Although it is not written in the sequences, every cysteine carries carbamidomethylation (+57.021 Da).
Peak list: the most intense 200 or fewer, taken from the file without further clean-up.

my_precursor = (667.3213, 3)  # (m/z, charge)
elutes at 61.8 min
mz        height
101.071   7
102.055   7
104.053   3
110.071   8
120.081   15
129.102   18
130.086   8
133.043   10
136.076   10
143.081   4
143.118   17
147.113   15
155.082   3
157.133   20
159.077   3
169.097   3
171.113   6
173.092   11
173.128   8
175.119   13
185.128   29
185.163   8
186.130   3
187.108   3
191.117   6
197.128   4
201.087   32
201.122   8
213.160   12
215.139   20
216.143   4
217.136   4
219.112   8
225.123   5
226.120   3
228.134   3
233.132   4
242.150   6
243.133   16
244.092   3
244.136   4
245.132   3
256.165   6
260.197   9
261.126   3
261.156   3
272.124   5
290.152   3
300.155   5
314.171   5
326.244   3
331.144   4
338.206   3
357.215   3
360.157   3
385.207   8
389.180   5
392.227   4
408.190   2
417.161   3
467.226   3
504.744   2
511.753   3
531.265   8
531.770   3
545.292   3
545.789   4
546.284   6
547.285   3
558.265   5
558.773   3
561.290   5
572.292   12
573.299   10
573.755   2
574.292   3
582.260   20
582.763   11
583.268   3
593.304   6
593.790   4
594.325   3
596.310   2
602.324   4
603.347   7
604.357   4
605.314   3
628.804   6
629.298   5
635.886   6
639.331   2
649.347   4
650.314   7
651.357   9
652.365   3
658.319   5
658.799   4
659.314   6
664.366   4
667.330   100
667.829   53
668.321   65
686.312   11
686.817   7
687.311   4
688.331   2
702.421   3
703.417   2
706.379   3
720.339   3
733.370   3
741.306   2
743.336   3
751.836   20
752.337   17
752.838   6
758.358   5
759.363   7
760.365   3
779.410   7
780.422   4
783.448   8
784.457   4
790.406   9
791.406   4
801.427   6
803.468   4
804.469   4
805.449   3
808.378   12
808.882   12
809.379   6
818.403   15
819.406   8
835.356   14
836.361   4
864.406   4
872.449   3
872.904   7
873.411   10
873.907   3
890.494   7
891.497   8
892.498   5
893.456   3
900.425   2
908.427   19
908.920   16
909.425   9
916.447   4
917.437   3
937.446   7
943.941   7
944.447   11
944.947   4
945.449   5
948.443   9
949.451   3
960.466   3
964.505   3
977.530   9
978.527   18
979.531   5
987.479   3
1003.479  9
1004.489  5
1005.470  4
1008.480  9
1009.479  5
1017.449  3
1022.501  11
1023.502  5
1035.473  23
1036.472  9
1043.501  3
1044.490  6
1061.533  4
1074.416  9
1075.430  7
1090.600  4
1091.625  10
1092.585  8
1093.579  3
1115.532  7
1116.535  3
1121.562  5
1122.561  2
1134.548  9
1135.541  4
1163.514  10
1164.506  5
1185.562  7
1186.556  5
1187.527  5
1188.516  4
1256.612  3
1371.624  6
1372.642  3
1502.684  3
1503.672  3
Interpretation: LAAEIMDAYNEQGGAYKR
Conf.: 99%
Other candidates: none
Error: -2.4 ppm
Backbone bonds with an ion: 12 of 17
From protein: Small ribosomal subunit protein uS7 (rpsG, A0A3E4IQH7)
Location: 122-139
Peak assignments: 101.071 -> imm(Q); 102.055 -> imm(E); 104.053 -> imm(M); 136.076 -> imm(Y); 157.133 -> a2; 175.119 -> y1; 185.128 -> b2; 186.130 -> b2 iso1; 256.165 -> b3; 272.124 -> internal AAE; 314.171 -> internal AEI; 357.215 -> a4; 360.157 -> internal IMD; 385.207 -> b4; 511.753 -> y9++; 628.804 -> y11++; 651.357 -> y6; 652.365 -> y6 iso1; 686.312 -> y12++; 686.817 -> y12++ iso1; 751.836 -> y13++; 752.337 -> y13++ iso1; 752.838 -> y13++ iso2; 779.410 -> y7; 808.378 -> y14++; 808.882 -> y14++ iso1; 809.379 -> y14++ iso2; 872.904 -> y15++; 873.411 -> y15++ iso1; 873.907 -> y15++ iso2; 908.427 -> y16++; 908.920 -> y16++ iso1; 909.425 -> y16++ iso2; 943.941 -> y17++; 944.447 -> y17++ iso1; 944.947 -> y17++ iso2; 945.449 -> y17++ iso3; 1005.470 -> y9-NH3; 1022.501 -> y9; 1023.502 -> y9 iso1; 1185.562 -> y10; 1186.556 -> y10 iso1; 1371.624 -> y12
Probably mixed in: AEVSLDDSNWAK, charge 2, m/z 667.81; its peaks: 147.113 -> y1; 201.087 -> b2; 300.155 -> b3; 835.356 -> y7; 948.443 -> y8; 1035.473 -> y9; 1134.548 -> y10; 1188.516 -> b11

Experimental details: Pellets and lyophilized supernatants were lysed in SDS/TEAB, reduced with DTT, alkylated with IAA and trypsin-digested on S-Trap columns. 1D nanoLC-MS/MS ran on a 75 cm C18 column with a 140 min gradient on an Orbitrap Exploris 480, top-15 DDA. The protease used was trypsin. For these measurements the instrument was Orbitrap Exploris 480 and fragmentation was done by HCD.